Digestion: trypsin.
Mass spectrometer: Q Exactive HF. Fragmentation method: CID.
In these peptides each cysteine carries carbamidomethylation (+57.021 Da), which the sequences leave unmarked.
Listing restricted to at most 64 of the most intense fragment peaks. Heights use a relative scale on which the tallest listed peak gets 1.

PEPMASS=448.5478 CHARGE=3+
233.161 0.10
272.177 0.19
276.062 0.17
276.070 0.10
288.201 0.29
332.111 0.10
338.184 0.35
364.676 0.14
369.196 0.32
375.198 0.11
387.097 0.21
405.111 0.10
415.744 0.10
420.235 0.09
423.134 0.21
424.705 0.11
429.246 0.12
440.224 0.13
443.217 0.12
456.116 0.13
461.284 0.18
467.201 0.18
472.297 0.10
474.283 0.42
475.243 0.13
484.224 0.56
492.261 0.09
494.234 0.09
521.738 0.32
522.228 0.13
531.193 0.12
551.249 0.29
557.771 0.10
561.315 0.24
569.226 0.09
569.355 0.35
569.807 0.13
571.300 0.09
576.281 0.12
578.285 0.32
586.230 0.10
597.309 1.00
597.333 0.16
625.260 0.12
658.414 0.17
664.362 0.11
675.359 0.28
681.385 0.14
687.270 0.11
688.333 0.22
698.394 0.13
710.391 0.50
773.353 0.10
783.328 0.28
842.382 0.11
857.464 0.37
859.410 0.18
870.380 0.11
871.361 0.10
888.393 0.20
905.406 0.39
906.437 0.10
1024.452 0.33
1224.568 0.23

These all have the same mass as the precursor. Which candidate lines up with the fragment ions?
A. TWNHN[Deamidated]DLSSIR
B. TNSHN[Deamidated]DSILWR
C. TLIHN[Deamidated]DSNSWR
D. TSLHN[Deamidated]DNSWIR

The answer is D. Compare the matched b and y ions: 1 for A, 1 for B, 0 for C and 9 for D.

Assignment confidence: 95%
Ion assignments: 474.283: y3+ | 905.406: y7+ | 338.184: y5++ | 1024.452: y8-H2O+ | 578.285: y9++ | 521.738: y8++ | 288.201: y2+ | 783.328: b7+ | 675.359: y5+ | 561.315: y4+ | 1224.568: y10-H2O+ | 888.393: y7-NH3+ | 773.353: y6-NH3+